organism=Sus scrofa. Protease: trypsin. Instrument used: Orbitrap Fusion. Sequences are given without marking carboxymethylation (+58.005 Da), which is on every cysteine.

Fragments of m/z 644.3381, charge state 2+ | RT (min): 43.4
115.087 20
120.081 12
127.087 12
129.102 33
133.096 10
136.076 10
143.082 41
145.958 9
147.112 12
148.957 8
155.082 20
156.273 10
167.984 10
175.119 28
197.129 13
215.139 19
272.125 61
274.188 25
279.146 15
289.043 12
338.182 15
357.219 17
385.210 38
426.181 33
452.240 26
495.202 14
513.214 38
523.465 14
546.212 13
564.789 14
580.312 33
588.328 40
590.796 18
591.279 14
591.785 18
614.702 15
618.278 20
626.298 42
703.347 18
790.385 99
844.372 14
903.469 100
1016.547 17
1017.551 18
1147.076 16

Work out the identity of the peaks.
a2 = 115.087, imm Y = 136.076, b2 = 143.082, y1 = 175.119, b3 = 272.125, y2 = 338.182, b4 = 385.210, y7^2 = 452.240, y9-NH3^2 = 564.789, y4 = 588.328, y5 = 703.347, y6 = 790.385, y7 = 903.469, y8 = 1016.547, y8 13C = 1017.551

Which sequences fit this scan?
AAEILSDHIYR (0.99)

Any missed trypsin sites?
Zero missed sites.

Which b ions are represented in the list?
b2, b3 and b4.

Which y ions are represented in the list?
y1, y2, y4, y5, y6, y7 and y8.

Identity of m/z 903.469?
The ion observed at m/z 903.469 is y7. It represents the last 7 residues (LSDHIYR), charge 1+.